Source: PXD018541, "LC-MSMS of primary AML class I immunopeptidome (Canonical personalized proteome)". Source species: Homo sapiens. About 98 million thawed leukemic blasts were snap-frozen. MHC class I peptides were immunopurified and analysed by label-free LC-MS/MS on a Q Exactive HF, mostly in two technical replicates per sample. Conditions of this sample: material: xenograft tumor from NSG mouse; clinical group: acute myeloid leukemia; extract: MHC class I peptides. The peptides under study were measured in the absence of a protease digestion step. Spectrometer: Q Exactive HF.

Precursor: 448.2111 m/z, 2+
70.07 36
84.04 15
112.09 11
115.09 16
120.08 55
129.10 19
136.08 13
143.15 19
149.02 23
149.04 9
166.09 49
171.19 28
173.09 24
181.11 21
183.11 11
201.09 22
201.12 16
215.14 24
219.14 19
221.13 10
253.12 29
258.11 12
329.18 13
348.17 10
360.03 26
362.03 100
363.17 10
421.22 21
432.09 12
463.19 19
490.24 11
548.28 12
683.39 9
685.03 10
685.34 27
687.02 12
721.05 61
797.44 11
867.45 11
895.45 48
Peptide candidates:
#1 AEGVSAQSF: secure
Molecular formula: C38H58N10O15; Monoisotopic mass: 894.4083 Da; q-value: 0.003; Protein match: Glutamine amidotransferase-like class 1 domain-containing protein 1 (GATD1, Q8NB37); Neutral mass: 894.408 Da
Matched peaks:
mz,ion
166.09,y1
253.12,y2
201.09,b2
258.11,b3
363.17,y3-H2O
173.09,a2
84.04,immonium E-H2O
120.08,immonium F